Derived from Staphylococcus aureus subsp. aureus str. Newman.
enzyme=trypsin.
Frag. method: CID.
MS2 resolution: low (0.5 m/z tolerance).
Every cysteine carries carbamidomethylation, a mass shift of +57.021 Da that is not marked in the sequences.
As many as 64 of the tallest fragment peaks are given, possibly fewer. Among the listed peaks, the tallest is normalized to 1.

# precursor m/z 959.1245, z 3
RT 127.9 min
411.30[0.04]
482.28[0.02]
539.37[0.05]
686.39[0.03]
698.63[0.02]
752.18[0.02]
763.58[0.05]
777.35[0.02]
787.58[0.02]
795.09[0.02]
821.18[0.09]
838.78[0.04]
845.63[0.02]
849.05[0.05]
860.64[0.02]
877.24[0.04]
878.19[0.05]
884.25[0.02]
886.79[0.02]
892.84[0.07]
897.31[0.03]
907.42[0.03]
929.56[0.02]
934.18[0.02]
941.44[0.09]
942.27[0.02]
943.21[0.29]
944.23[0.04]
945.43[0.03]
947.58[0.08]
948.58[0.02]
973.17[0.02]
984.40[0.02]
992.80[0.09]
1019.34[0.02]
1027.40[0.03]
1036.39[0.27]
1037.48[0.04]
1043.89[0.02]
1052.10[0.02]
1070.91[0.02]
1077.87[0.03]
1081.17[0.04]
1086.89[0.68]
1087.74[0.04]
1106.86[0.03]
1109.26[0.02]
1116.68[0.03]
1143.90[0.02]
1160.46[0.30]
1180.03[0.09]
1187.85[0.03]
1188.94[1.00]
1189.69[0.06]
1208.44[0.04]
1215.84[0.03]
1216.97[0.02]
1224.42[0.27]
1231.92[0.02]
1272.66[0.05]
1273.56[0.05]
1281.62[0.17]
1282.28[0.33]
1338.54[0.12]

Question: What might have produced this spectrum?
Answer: EAIDAGFTSVMIDASHSPFEENVATTK[+8.0142], probability 99%

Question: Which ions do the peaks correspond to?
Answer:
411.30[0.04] n/a
482.28[0.02] b5-H2O
539.37[0.05] n/a
686.39[0.03] b7-H2O
698.63[0.02] n/a
752.18[0.02] n/a
763.58[0.05] y14++
777.35[0.02] n/a
787.58[0.02] n/a
795.09[0.02] n/a
821.18[0.09] y15++
838.78[0.04] n/a
845.63[0.02] n/a
849.05[0.05] n/a
860.64[0.02] n/a
877.24[0.04] n/a
878.19[0.05] n/a
884.25[0.02] n/a
886.79[0.02] n/a
892.84[0.07] n/a
897.31[0.03] n/a
907.42[0.03] n/a
929.56[0.02] n/a
934.18[0.02] n/a
941.44[0.09] n/a
942.27[0.02] n/a
943.21[0.29] y17++
944.23[0.04] n/a
945.43[0.03] n/a
947.58[0.08] n/a
948.58[0.02] n/a
973.17[0.02] n/a
984.40[0.02] n/a
992.80[0.09] y18++
1019.34[0.02] n/a
1027.40[0.03] n/a
1036.39[0.27] y19++
1037.48[0.04] n/a
1043.89[0.02] n/a
1052.10[0.02] n/a
1070.91[0.02] n/a
1077.87[0.03] n/a
1081.17[0.04] n/a
1086.89[0.68] y20++
1087.74[0.04] n/a
1106.86[0.03] n/a
1109.26[0.02] n/a
1116.68[0.03] n/a
1143.90[0.02] n/a
1160.46[0.30] y21++
1180.03[0.09] y22-NH3++ or y22-H2O++
1187.85[0.03] n/a
1188.94[1.00] y22++
1189.69[0.06] n/a
1208.44[0.04] n/a
1215.84[0.03] n/a
1216.97[0.02] n/a
1224.42[0.27] y23++ or b23++
1231.92[0.02] n/a
1272.66[0.05] n/a
1273.56[0.05] n/a
1281.62[0.17] y24++
1282.28[0.33] n/a
1338.54[0.12] y25++

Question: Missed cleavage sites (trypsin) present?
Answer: The peptide contains none.

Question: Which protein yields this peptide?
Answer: Fructose-bisphosphate aldolase (fba, P67477), residues 95 to 121.